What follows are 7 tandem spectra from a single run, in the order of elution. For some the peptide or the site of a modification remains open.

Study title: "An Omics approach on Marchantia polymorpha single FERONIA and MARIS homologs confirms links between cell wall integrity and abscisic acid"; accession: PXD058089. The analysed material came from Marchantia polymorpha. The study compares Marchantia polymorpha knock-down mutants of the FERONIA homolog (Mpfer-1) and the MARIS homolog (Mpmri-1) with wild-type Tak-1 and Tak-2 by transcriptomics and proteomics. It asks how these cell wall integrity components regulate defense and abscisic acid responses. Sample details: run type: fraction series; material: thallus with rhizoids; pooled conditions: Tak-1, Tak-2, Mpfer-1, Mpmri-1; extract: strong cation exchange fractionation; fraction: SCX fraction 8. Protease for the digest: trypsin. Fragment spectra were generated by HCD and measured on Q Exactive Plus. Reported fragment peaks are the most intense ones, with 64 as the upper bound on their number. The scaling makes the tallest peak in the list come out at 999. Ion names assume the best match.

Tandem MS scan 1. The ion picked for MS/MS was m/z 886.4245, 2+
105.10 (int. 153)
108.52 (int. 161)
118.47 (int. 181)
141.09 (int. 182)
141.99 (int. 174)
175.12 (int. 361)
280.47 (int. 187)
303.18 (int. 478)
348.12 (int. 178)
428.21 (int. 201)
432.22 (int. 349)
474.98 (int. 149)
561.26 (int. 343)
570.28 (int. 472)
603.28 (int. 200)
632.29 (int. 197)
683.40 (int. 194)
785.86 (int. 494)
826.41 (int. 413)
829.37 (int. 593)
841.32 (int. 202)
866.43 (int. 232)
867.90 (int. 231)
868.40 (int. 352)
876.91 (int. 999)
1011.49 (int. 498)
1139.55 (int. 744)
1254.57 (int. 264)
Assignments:
mz,ion
175.12,y1 +R
303.18,y2 +Q
432.22,y3 +E
561.26,y4 +E
826.41,y6 +HK
1011.49,y8 +GQ
1139.55,y10 +GA
570.28,y10 2+
1254.57,y11 +D
785.86,y15 2+
829.37,y16 2+ +S
632.29,b7
428.21,b5-H2O
876.91,precursor-H2O 2+
Peptide matches: {"ISGTSADGAGQHKEEQR picked at isotope +1": "high, 99%"}
Residues whose order the peaks leave open: G3-A6, G8-A9, G10-Q11, H12-K13

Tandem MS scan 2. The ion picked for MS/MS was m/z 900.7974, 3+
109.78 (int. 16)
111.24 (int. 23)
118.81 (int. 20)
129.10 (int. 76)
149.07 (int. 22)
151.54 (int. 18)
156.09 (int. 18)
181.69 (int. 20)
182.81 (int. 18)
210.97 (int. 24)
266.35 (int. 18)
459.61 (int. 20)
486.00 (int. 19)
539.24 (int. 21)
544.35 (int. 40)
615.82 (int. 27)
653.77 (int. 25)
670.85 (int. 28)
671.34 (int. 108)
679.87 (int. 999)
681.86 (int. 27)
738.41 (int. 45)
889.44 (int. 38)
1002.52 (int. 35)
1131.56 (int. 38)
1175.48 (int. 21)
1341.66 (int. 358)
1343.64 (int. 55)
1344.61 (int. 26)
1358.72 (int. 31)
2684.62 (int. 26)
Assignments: -
Peptide matches: unknown

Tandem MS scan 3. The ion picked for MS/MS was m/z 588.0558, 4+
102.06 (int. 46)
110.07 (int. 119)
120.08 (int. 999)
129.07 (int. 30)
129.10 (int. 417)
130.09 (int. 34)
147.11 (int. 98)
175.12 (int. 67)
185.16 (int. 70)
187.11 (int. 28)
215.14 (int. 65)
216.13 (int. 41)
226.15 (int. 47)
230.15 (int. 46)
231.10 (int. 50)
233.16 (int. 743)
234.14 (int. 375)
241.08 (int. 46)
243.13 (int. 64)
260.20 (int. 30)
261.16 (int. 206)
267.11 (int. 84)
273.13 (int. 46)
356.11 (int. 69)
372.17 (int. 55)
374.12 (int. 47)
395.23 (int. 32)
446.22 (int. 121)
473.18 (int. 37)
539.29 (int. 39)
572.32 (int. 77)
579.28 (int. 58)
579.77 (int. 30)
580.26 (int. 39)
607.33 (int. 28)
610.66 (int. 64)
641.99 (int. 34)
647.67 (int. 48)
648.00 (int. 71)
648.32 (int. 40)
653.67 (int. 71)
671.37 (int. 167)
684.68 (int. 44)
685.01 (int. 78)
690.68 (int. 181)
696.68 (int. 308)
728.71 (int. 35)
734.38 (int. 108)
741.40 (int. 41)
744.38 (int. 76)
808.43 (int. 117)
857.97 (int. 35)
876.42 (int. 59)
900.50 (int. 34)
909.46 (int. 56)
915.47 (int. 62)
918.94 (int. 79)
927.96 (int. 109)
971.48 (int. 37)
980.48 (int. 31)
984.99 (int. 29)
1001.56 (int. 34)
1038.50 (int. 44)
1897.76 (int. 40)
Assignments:
mz,ion
147.11,y1 +K
234.14,y2 +S
446.22,y4 +PD
671.37,y6 +PK
900.50,y8 +TK
1001.56,y9 +T
744.38,y13 2+
808.43,y14 2+ +K
539.29,y14 3+
857.97,y15 2+ +V
572.32,y15 3+
915.47,y16 2+ +D
610.66,y16 3+
653.67,y17 3+ +E
696.68,y18 3+ +E
734.38,y19 3+ +L
261.16,b2 +FL
129.10,y1-H2O
130.09,y1-NH3
216.13,y2-H2O
971.48,y17-NH3 2+
233.16,a2
215.14,internal-LE-CO
226.15,internal-KP
230.15,internal-TK
243.13,internal-LE
356.11,internal-EED-H2O
372.17,internal-LEE
374.12,internal-EED
102.06,Imm-E
120.08,Imm-F
Peptide matches: {"FLEEDVKEQQTTTKPKPDSK picked at isotope +1": "high, 99%"}
Residues whose order the peaks leave open: E8-T11, T13-K14, P15-K16, P17-D18

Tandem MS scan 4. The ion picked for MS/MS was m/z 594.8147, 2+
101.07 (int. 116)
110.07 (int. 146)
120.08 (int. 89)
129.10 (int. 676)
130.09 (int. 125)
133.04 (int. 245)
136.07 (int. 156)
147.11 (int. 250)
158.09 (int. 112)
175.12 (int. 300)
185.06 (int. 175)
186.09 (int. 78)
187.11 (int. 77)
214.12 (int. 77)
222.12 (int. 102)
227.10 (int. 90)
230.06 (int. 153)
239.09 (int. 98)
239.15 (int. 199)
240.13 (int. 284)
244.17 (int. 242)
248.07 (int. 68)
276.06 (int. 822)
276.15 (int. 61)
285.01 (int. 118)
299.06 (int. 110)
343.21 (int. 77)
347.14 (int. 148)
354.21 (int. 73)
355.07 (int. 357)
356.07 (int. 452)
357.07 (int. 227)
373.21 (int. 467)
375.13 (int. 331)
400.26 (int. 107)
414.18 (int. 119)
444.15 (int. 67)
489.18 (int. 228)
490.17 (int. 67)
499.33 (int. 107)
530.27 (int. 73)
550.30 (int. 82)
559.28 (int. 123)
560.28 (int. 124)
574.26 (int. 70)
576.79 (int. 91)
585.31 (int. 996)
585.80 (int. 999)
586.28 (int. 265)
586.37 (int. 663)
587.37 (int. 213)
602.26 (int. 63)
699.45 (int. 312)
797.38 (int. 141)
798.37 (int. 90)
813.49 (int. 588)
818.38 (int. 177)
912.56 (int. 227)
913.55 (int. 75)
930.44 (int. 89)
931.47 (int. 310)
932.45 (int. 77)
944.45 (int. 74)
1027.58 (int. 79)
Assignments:
mz,ion
147.11,y1 +K
244.17,y2 +P
400.26,y3 +R
499.33,y4 +V
586.37,y5 +S
699.45,y6 +I
813.49,y7 +N
912.56,y8 +V
1027.58,y9 +D
276.06,b2 +C(+57.02)D
375.13,b3 +V
489.18,b4 +N
602.26,b5 +I
944.45,b8 +SVR
129.10,y1-H2O
130.09,y1-NH3
133.04,a1
248.07,a2
347.14,a3
574.26,a5
585.31,precursor-H2O 2+
585.80,precursor-NH3 2+
187.11,internal-SV
214.12,internal-VN
343.21,internal-SVR
Peptide matches: {"C(+57.02)DVNISVRPK picked at isotope +1": "high, 99%"}
Residues whose order the peaks leave open: none

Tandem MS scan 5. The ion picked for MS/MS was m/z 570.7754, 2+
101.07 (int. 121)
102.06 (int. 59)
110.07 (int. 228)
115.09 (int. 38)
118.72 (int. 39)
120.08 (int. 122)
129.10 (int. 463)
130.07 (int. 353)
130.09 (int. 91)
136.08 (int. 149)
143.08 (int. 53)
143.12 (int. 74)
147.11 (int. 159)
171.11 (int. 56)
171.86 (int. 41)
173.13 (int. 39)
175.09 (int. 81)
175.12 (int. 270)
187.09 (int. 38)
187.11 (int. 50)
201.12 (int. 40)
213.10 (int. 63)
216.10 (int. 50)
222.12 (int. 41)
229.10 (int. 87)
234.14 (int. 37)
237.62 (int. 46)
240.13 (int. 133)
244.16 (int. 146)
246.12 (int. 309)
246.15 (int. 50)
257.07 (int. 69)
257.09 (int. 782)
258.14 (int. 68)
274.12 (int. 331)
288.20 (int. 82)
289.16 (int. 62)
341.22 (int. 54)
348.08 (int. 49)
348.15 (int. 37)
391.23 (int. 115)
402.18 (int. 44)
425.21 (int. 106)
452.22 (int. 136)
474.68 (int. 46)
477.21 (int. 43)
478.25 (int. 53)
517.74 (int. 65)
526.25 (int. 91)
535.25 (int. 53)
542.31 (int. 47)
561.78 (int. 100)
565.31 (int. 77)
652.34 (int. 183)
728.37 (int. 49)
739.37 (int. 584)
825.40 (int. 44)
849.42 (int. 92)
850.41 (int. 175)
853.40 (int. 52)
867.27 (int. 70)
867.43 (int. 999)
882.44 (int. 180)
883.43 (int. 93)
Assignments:
mz,ion
175.12,y1 +R
289.16,y2 +N
452.22,y3 +Y
565.31,y4 +L
652.34,y5 +S
739.37,y6 +S
867.43,y7 +Q
535.25,y8 2+ +W(+15.99)
274.12,b2 +AW(+15.99)
402.18,b3 +Q
849.42,y7-H2O
850.41,y7-NH3
425.21,y7-H2O 2+
526.25,y8-H2O 2+
246.12,a2
173.13,internal-SL-CO
201.12,internal-SL
216.10,internal-QS
101.07,Imm-Q
136.08,Imm-Y
Peptide matches: {"AW(+15.99)QSSLYNR": "fairly high, 90%"}
Residues whose order the peaks leave open: none

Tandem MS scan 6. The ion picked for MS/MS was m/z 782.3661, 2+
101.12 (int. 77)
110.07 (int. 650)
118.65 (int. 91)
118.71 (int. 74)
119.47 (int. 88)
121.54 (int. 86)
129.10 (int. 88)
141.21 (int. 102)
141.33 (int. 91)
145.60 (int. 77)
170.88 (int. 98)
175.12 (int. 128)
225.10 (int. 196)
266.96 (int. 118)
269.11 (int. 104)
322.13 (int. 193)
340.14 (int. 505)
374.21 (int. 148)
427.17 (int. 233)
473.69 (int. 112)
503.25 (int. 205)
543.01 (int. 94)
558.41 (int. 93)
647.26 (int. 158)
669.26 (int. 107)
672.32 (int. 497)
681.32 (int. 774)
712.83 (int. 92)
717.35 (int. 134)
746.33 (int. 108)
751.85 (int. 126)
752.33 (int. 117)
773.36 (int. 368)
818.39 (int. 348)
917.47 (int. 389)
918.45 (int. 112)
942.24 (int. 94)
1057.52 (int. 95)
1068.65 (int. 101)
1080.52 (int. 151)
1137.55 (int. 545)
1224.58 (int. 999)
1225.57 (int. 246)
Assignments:
mz,ion
175.12,y1 +R
374.21,y4 +AAG
503.25,y5 +E
717.35,y7 +VD
818.39,y8 +T
917.47,y9 +V
1080.52,y10 +Y
1137.55,y11 +G
1224.58,y12 +S
681.32,y13 2+ +H
340.14,b3 +AMH
427.17,b4 +S
647.26,b6 +GY
746.33,b7 +V
672.32,y13-H2O 2+
322.13,b3-H2O
773.36,precursor-H2O 2+
225.10,internal-HS
269.11,internal-MH
110.07,Imm-H
Peptide matches: {"AMHSGYVTVDEAAGR": "high, 99%"}
Residues whose order the peaks leave open: A1-M2, V9-D10, A12-G14

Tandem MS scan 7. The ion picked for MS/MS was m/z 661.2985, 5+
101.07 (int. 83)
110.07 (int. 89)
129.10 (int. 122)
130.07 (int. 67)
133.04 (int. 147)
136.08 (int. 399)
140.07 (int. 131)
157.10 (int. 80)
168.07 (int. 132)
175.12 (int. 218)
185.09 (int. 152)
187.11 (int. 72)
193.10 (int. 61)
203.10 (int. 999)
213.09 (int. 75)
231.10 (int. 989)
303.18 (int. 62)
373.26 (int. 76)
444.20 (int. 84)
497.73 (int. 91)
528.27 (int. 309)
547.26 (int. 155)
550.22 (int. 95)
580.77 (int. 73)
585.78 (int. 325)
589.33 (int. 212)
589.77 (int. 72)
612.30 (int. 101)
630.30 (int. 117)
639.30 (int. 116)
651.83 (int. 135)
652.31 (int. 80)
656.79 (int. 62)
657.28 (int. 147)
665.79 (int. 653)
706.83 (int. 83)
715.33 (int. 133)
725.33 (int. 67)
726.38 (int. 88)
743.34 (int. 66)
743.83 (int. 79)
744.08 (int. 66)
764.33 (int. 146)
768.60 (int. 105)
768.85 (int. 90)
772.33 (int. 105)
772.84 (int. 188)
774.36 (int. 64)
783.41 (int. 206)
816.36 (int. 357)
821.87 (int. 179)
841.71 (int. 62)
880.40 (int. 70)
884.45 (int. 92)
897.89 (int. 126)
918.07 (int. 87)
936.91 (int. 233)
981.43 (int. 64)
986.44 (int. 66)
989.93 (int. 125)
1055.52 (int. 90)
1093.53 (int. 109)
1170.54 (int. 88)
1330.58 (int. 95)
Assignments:
mz,ion
175.12,y1 +R
373.26,y3 +VV
589.33,y5 +SE
783.41,y7 +GH
884.45,y8 +T
1055.52,y10 +GN
528.27,y10 2+
1170.54,y11 +D
585.78,y11 2+
1330.58,y12 +C(+57.02)
665.79,y12 2+
444.20,y12 3+
715.33,y13 2+ +V
772.84,y14 2+ +D
816.36,y15 2+ +S
897.89,y16 2+ +Y
989.93,y18 2+ +PS
841.71,y23 3+
918.07,y25 3+ +TQ
231.10,b2 +TE
936.91,b17 2+
986.44,b18 2+ +V
656.79,y12-H2O 2+
657.28,y12-NH3 2+
764.33,y14-NH3 2+
213.09,b2-H2O
203.10,a2
129.10,internal-VG-CO
157.10,internal-VG
185.09,internal-PS
550.22,internal-PSYSD
101.07,Imm-Q
110.07,Imm-H
133.04,Imm-C(cam)
136.08,Imm-Y
Peptide matches: {"TEVGYTQGHVHNPSYSDVC(+57.02)DGNTGHSEVVR picked at isotope +1": "high, 99%"}
Residues whose order the peaks leave open: T1-E2, V3-Y5, T6-Q7, G8-N12, P13-S14, G21-N22, G24-H25, S26-E27